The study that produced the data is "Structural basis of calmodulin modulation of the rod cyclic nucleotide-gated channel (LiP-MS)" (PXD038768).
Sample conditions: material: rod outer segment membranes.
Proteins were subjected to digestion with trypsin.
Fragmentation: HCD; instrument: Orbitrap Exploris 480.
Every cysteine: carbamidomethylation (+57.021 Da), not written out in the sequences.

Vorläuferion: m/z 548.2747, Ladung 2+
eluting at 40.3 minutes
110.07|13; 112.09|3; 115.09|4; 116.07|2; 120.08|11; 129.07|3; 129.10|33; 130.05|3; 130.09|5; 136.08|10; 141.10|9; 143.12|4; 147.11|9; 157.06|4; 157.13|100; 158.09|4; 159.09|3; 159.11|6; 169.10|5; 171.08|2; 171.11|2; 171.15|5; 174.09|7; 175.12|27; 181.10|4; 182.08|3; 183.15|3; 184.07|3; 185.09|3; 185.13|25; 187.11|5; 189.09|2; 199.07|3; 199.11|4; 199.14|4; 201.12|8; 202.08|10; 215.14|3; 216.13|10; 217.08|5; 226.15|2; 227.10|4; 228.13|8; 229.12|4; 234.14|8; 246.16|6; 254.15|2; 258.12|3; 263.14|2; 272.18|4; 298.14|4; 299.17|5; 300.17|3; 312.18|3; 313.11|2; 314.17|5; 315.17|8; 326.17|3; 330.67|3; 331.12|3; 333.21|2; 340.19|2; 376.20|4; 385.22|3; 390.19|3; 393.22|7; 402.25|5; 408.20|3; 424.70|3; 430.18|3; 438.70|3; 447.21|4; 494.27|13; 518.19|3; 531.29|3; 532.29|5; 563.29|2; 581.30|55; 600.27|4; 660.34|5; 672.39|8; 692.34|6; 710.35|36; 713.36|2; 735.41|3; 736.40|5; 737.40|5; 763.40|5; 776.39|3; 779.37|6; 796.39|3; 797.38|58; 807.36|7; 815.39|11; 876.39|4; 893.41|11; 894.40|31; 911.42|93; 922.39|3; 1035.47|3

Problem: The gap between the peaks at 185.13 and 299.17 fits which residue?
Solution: The interval measures 114.04 and matches asparagine (N), residue mass 114.04.

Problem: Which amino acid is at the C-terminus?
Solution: Arginine, R.

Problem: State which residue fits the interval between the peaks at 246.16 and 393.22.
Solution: The difference is 147.06, which corresponds to phenylalanine (F), residue mass 147.07.

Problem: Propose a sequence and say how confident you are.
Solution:
1. ALNSESTFAR 99%

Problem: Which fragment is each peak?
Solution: 112.09 -> Imm-R-NH3, 120.08 -> Imm-F, 157.13 -> a2, 158.09 -> y1-NH3, 171.08 -> ST-H2O internal, 174.09 -> NS-CO internal, 175.12 -> y1, 184.07 -> NS-H2O internal, 185.13 -> b2, 189.09 -> ST internal, 199.07 -> SE-H2O internal, 202.08 -> NS internal, 217.08 -> SE internal, 228.13 -> LN internal, 246.16 -> y2, 299.17 -> b3, 313.11 -> NSE-H2O internal, 331.12 -> NSE internal, 376.20 -> y3-NH3, 390.19 -> y7-H2O²⁺, 393.22 -> y3, 447.21 -> y8-H2O²⁺, 494.27 -> y4, 563.29 -> y5-H2O, 581.30 -> y5, 692.34 -> y6-H2O, 710.35 -> y6, 779.37 -> y7-H2O, 797.38 -> y7, 893.41 -> y8-H2O, 894.40 -> y8-NH3, 911.42 -> y8

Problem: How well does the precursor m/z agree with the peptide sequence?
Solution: With a calculated m/z of 548.2751, the error comes to -0.7 ppm.

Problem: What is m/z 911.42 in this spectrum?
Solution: m/z 911.42: y8, the last 8 residues (NSESTFAR), charge 1+.

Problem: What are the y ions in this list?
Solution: y1, y2, y3, y4, y5, y6, y7 and y8.

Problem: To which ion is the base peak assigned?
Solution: Ion a2 is the peak at m/z 157.13: the first 2 residues (AL), charge 1+, minus CO.